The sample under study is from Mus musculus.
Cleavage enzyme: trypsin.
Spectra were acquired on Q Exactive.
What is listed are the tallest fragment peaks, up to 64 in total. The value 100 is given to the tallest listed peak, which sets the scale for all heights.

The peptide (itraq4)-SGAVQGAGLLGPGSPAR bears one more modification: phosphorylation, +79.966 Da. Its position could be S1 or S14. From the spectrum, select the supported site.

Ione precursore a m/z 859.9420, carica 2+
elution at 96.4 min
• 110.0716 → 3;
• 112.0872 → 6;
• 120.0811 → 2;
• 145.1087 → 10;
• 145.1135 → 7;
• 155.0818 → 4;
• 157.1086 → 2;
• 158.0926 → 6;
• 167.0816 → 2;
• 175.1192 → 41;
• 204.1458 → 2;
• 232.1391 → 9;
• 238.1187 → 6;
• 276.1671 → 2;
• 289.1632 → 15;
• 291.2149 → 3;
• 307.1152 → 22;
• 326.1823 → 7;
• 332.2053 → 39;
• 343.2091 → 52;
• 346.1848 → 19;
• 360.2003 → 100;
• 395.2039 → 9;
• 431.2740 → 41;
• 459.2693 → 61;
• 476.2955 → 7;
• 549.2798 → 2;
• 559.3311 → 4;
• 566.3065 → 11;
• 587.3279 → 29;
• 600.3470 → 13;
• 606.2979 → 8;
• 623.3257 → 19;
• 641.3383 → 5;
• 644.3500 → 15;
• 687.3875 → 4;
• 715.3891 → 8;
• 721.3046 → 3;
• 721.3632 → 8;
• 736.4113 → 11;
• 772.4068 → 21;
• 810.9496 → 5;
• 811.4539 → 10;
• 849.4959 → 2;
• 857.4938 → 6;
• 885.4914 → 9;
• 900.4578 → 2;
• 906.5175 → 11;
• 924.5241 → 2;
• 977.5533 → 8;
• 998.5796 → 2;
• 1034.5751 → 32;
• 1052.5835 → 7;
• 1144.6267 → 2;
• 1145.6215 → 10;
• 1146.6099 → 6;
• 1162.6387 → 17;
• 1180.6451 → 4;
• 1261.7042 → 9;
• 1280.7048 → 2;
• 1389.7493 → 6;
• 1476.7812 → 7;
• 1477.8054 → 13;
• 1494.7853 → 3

For b3 at 360.2003, b4 at 459.2693 and b5 at 587.3279, S14 gives a match and placement on S1 gives none. S14 is the site: (itraq4)-SGAVQGAGLLGPGS(ph)PAR.

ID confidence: 99%
Peak annotations:
imm R-NH3: 112.0872
whole tag: 145.1087
internal GP: 155.0818
y1-H2O: 157.1086
y1-NH3: 158.0926
y1: 175.1192
a1: 204.1458
b1: 232.1391
b2: 289.1632
y3-NH3: 326.1823
a3: 332.2053
y3: 343.2091
b3: 360.2003
a4: 431.2740
b4: 459.2693
a5: 559.3311
y6-H3PO4: 566.3065
b5: 587.3279
y7-H3PO4: 623.3257
b6: 644.3500
a7: 687.3875
b7: 715.3891
y7: 721.3046
y8-H3PO4: 736.4113
b8: 772.4068
parent-H3PO4^2: 810.9496
parent-H3PO4^2+i: 811.4539
y9-H3PO4: 849.4959
a9: 857.4938
b9: 885.4914
y10-H3PO4: 906.5175
y11-H3PO4: 977.5533
b10: 998.5796
y12-H3PO4: 1034.5751
y13-H3PO4: 1162.6387
y14-H3PO4: 1261.7042
y16-H3PO4: 1389.7493